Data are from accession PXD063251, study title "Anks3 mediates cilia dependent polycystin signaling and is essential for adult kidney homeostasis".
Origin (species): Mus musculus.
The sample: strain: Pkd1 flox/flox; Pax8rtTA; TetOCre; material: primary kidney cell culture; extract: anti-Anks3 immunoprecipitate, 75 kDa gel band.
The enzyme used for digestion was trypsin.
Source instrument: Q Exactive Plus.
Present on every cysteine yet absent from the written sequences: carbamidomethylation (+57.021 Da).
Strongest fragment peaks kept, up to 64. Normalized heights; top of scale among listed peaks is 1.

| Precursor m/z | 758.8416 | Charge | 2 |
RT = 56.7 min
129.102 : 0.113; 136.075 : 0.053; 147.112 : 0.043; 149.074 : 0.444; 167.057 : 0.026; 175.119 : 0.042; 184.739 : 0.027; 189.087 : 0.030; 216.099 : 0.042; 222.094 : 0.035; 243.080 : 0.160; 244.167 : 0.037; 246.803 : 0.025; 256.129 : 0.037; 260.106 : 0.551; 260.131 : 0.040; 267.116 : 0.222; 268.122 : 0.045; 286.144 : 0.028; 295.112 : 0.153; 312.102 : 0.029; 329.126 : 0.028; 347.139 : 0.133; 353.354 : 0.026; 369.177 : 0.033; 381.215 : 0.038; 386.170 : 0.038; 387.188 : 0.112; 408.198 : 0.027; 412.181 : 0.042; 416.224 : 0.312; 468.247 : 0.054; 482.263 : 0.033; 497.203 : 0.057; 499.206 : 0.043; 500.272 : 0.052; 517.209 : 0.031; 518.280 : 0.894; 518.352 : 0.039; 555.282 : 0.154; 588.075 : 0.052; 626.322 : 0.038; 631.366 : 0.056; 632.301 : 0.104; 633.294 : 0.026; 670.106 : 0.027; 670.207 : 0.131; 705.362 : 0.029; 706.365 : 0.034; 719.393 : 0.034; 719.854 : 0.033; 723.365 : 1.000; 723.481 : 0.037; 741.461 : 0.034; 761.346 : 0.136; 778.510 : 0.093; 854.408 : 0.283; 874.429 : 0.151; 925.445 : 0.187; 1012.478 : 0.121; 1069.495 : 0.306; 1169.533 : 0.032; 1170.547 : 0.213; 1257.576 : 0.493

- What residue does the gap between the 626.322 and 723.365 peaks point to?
  Delta = 97.043; match: proline (P) (residue mass 97.053).

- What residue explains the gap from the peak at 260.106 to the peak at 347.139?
  Taking the difference yields 87.033, in agreement with serine (S), residue mass 87.032.

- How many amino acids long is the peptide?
  15 residues.

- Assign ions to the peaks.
  147.11 [y1], 381.22 [y3], 468.25 [y4], 555.28 [y5], 626.32 [y6], 723.37 [y7], 854.41 [y8], 925.45 [y9], 1012.48 [y10], 1069.50 [y11], 1170.55 [y12], 1257.58 [y13], 260.11 [b2], 347.14 [b3], 129.10 [y1-H2O], 705.36 [y7-H2O], 243.08 [b2-NH3], 329.13 [b3-H2O], 189.09 [internal ST], 216.10 [internal QS], 256.13 [internal PAS]

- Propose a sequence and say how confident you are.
  MQSTGSAMPASSSFK
Estimated confidence: 99%

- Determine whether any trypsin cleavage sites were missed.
  Missed cleavages: none.

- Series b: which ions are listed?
  b2 and b3.